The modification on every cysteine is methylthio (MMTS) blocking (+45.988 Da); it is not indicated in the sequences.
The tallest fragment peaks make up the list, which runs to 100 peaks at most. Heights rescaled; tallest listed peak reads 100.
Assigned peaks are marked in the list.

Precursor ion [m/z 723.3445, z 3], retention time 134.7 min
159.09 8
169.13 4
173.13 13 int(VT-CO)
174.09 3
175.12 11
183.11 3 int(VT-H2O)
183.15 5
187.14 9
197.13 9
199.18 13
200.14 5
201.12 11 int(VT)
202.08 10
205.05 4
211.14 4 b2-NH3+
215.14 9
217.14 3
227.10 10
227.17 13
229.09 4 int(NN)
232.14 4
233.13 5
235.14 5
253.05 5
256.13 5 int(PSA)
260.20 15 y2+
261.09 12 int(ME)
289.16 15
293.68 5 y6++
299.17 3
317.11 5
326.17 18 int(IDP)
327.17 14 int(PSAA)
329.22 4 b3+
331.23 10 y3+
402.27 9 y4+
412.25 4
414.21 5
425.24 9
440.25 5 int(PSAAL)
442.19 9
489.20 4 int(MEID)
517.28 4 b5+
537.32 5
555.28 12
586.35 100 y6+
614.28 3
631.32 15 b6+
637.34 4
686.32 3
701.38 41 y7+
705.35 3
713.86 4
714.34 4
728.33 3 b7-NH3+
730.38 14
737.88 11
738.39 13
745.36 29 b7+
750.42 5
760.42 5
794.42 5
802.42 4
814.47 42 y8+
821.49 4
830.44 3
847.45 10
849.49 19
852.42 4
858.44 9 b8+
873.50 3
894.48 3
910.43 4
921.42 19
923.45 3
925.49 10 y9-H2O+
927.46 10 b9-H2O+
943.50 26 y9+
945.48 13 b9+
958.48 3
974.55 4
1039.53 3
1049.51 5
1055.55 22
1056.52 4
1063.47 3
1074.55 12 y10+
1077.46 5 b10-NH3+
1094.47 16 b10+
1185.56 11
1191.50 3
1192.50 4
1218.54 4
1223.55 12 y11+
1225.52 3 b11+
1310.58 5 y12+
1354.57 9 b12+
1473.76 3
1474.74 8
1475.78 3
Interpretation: KVTGMNNLSCMEIDPSAALK
Confidence in the match: 0.99
Close rivals: n/a
Chemical formula: C89H154N24O30S4; Theoretical neutral mass: 2167.0146 Da; Precursor error: -1.3 ppm; Intensity explained: 54%; Cleavages seen: 14 of 19; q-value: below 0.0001; Protein's organism: Saccharomyces cerevisiae; Neutral mass: 2167.012 Da

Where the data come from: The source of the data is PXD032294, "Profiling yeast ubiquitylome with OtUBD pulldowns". The sample material stems from Saccharomyces cerevisiae. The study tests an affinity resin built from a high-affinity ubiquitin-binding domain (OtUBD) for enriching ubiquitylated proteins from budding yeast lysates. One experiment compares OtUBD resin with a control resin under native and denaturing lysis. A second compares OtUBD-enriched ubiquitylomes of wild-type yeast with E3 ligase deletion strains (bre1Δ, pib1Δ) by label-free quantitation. Conditions of this sample: material: whole cell lysate, affinity pulldown eluate; medium: YPD; time: mid-exponential phase. Enzyme used for proteolysis: trypsin. The instrument used was Q Exactive.